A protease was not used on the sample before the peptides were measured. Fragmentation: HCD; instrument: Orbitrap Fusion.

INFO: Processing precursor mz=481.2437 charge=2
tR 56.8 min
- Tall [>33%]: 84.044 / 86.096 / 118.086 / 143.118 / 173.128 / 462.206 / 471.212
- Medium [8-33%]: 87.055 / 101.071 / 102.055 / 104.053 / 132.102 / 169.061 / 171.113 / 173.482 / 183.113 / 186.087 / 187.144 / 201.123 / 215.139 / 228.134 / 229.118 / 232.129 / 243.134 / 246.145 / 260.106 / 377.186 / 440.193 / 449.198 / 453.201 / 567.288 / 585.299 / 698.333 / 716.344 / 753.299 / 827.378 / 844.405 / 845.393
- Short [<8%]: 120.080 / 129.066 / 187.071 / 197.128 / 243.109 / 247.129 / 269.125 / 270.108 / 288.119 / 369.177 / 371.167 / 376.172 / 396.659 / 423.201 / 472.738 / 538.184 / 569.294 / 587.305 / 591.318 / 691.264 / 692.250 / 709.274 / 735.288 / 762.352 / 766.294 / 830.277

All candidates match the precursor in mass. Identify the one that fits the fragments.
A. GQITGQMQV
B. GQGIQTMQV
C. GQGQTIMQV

C (GQGQTIMQV).

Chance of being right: 98%
What each peak is: 86.10 (imm(L/I)), 118.09 (y1), 84.04 (imm(Q-NH3)), 229.12 (y2-NH3), 101.07 (imm(Q)), 104.05 (imm(M)), 377.19 (y3), 716.34 (b7), 228.13 (y2-H2O), 186.09 (b2), 827.38 (b8-NH3), 246.15 (y2), 698.33 (b7-H2O), 169.06 (b2-NH3), 844.41 (b8), 585.30 (b6), 567.29 (b6-H2O), 591.32 (y5), 371.17 (b4), 243.11 (b3)